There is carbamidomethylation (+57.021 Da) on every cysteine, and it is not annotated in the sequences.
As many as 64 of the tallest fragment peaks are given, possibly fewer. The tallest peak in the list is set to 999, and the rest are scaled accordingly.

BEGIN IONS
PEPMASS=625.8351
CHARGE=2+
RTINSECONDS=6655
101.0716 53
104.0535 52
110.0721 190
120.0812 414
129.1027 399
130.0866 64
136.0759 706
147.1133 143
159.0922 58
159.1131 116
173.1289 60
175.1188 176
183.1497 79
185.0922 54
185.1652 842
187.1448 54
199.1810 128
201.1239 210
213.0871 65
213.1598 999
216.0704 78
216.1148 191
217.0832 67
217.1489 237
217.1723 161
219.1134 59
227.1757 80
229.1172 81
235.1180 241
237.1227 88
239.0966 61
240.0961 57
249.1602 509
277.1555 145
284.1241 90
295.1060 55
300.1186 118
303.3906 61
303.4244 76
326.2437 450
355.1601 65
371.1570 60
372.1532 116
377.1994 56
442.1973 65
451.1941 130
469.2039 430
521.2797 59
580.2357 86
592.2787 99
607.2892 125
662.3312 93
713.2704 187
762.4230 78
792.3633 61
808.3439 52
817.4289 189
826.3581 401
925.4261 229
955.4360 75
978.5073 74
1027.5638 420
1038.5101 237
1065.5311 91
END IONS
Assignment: VLLVIDEPHTD
Assignment confidence: confident, 99%
Modifications: none; Calculated monoisotopic mass: 1249.6554 Da; Precursor error: +0.2 ppm; Taxon: Homo sapiens; Neutral mass: 1249.656 Da; Order not fixed by the main ion series: V1-L2, D6-E7, H9-D11
Annotated peaks: b2 213.1598, a2 185.1652, b3 326.2437, y4 469.2039, y7 826.3581, y9 1038.5101, y8 925.4261, H immonium 110.0721, y6 713.2704, y4-H2O 451.1941, y3 372.1532, y5-H2O 580.2357, y2-H2O 217.0832, y7-H2O 808.3439

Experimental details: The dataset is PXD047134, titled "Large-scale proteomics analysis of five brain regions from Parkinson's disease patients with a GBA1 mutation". Source species: Homo sapiens. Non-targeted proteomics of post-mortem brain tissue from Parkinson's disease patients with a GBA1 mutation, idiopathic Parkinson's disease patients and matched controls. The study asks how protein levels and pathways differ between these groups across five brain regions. Sample details: material: brain tissue; clinical group: idiopathic Parkinson's disease. The sample was digested using trypsin. The mass spectrometer used was Q Exactive HF, with HCD as the fragmentation method.